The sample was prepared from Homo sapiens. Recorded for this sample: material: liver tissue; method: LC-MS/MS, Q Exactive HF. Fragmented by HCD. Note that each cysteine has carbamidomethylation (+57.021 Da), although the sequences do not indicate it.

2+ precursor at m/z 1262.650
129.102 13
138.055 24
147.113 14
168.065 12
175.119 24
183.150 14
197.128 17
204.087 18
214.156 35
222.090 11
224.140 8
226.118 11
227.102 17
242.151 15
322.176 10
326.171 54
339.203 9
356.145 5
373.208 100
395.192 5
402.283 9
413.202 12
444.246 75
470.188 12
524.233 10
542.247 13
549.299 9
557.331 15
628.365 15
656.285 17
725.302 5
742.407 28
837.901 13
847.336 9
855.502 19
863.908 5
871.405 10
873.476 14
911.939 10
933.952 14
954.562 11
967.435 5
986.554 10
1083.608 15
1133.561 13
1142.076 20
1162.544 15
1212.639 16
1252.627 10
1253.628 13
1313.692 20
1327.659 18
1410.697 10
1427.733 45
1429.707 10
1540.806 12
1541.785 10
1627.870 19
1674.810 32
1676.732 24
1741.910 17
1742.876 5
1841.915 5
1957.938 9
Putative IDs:
1. QLPLDSENSINTEEVINAIAPEK | 0.90
Formula: C108H178N28O41; Matched intensity: 64%; Protein match: C-1-tetrahydrofolate synthase, cytoplasmic (MTHFD1, P11586); Position in protein: 100-122; Organism: Homo sapiens; Measured neutral mass: 2523.285 Da
Peak identities: 129.102: y1-H2O; 147.113: y1; 214.156: a2; 224.140: b2-H2O; 227.102: internal PE; 242.151: b2; 322.176: b3-NH3; 326.171: internal PLD; 339.203: b3; 373.208: y3; 413.202: internal PLDS; 444.246: y4; 542.247: internal PLDSE; 549.299: b5-H2O; 557.331: y5; 628.365: y6; 656.285: internal PLDSEN; 742.407: y7; 855.502: y8; 954.562: y9; 967.435: b9-NH3; 1083.608: y10; 1133.561: y21-NH3²⁺; 1142.076: y21²⁺; 1212.639: y11; 1253.628: prec-H2O²⁺; 1313.692: y12; 1410.697: y13-NH3; 1427.733: y13; 1540.806: y14; 1627.870: y15; 1741.910: y16; 1957.938: y18